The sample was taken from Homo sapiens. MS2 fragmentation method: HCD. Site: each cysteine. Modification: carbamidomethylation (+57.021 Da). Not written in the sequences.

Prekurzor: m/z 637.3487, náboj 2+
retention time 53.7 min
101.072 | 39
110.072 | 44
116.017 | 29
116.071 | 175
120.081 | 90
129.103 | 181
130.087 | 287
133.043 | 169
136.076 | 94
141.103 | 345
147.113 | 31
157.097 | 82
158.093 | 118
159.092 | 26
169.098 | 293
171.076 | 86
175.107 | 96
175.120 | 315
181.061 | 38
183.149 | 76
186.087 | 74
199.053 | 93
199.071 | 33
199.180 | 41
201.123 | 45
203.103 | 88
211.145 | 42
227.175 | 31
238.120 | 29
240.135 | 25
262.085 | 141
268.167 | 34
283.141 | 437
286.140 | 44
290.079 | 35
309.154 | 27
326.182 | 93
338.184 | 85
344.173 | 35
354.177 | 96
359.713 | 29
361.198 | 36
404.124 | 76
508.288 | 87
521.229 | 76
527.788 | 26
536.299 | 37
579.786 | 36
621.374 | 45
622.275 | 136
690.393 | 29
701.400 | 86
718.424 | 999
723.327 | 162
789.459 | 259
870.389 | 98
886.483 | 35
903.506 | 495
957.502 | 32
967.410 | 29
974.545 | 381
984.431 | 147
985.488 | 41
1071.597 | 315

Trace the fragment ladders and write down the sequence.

The precursor sits at m/z 637.3487 with charge 2+, so the neutral mass is 1272.683 Da.

y ladder from the C-terminus, baseline water + proton = 19.018:
y1 175.120: +156.102 = R
y2 338.184: +163.064 = Y
y4 508.288: +170.104 = a gap (could be A + V, or G + L/I, in either order)
y5 621.374: +113.086 = L/I
y6 718.424: +97.050 = P
y7 789.459: +71.035 = A
y8 903.506: +114.047 = N
y9 974.545: +71.039 = A
y10 1071.597: +97.052 = P
Interval from the last y ion to the full peptide (MH+): 202.09 = a gap (could be A + M, or T + T, in either order)

These steps get as far as {202.09}PANAPL{170.104}YR, leaving the gaps open. L = Leu or Ile.

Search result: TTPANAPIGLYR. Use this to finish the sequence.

202.09 = TT (calculated 202.095)
170.104 = GL (calculated 170.106)
Total: 1272.683 Da calculated, 1272.683 Da from the precursor.

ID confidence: 99%
Fragment ions:
- y1, 175.120
- y2, 338.184
- y4, 508.288
- y5, 621.374
- y6, 718.424
- y6++, 359.713
- y7, 789.459
- y8, 903.506
- y9, 974.545
- y10, 1071.597
- y10++, 536.299
- b2, 203.103
- y1-NH3, 158.093
- y6-NH3, 701.400
- y8-NH3, 886.483
- y10-NH3++, 527.788
- a2, 175.107
- int(PA-CO), 141.103
- int(PA), 169.098
- int(PI-CO), 183.149
- int(AN), 186.087
- int(PI), 211.145
- int(PIG), 268.167
- int(PAN), 283.141
- int(PANA), 354.177
- Imm-Y, 136.076